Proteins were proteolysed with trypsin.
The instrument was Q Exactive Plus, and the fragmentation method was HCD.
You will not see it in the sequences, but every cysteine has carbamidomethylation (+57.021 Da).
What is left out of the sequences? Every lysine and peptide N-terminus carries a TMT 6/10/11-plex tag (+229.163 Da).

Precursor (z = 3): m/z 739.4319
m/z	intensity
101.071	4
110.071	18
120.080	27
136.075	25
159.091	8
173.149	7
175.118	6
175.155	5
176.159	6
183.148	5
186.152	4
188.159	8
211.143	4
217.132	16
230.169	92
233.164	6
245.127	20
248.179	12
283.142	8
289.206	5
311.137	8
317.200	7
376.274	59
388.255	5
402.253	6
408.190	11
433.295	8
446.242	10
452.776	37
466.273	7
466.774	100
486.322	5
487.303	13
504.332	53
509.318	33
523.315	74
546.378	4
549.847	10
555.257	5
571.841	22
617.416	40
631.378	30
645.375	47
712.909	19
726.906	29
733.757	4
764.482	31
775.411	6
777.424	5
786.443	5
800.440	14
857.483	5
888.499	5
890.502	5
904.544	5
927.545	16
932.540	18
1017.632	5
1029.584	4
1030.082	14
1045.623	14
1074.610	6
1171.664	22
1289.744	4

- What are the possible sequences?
  1. SEKELPFYFLQK (99%)

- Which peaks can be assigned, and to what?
  Q immonium (101.071), F immonium (120.080), Y immonium (136.075), int LP-CO (183.148), int LP (211.143), int PF-CO (217.132), tag ion (230.169), int PF (245.127), int FY-CO (283.142), a1 (289.206), int FY (311.137), b1 (317.200), y1 (376.274), b3²⁺ (402.253), int PFY (408.190), b2 (446.242), b4²⁺ (466.774), y2-H2O (486.322), y2-NH3 (487.303), y2 (504.332), b5²⁺ (523.315), int PFYF (555.257), b6²⁺ (571.841), y3 (617.416), b7²⁺ (645.375), b8²⁺ (726.906), precursor-NH3³⁺ (733.757), y4 (764.482), b9²⁺ (800.440), a4 (904.544), y5 (927.545), b4 (932.540), a5 (1017.632), b5 (1045.623), y6 (1074.610), y7 (1171.664), b7 (1289.744)

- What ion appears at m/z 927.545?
  m/z 927.545 is assigned as y5, that is, the last 5 residues (YFLQK), charge 1+.

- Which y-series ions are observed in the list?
  y1, y2, y3, y4, y5, y6 and y7.

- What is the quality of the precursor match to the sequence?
  A theoretical m/z of 739.4360 puts the error at -5.5 ppm.